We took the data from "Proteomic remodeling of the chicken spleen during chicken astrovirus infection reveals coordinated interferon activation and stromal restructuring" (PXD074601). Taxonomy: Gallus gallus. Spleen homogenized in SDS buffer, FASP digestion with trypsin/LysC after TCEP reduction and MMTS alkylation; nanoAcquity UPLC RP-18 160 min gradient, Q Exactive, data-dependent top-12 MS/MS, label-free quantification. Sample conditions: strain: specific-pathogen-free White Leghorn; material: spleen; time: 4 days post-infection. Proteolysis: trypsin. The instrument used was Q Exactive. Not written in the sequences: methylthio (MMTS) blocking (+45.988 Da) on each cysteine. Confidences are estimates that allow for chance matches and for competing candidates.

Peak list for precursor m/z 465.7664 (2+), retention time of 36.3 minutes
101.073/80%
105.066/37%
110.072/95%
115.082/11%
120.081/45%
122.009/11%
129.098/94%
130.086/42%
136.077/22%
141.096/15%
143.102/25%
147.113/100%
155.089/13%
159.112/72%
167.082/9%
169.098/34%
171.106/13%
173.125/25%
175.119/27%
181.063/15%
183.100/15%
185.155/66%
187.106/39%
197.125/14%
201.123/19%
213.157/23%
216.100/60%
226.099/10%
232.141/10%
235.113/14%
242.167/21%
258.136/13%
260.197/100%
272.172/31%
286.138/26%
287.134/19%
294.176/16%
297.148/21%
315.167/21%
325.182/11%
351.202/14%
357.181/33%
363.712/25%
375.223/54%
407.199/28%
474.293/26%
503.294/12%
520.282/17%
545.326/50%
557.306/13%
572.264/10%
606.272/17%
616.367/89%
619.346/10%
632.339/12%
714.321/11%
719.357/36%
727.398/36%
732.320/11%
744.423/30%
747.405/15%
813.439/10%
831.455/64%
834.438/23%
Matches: {"VSQAAVDLK": "99%"}
Chemical formula: C40H71N11O14
Error: +0.1 ppm
Explained intensity: 45%
Cleavages seen: 8 of 8
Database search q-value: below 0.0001
Protein: Guanine nucleotide-binding protein subunit gamma (GNG5, R4GKD1)
Position in protein: 28-36
Species: Gallus gallus
Stretches of unproven order: none
Peak identities: y1-NH3 = 130.09, y1 = 147.11, a2 = 159.11, b2-H2O = 169.10, b2 = 187.11, int(SQ) = 216.10, y2 = 260.20, int(AVD) = 286.14, int(SQA) = 287.13, b3 = 315.17, y7-H2O++ = 363.71, y3 = 375.22, y4 = 474.29, y5 = 545.33, y6 = 616.37, y7-NH3 = 727.40, y7 = 744.42, y8-H2O = 813.44, y8 = 831.46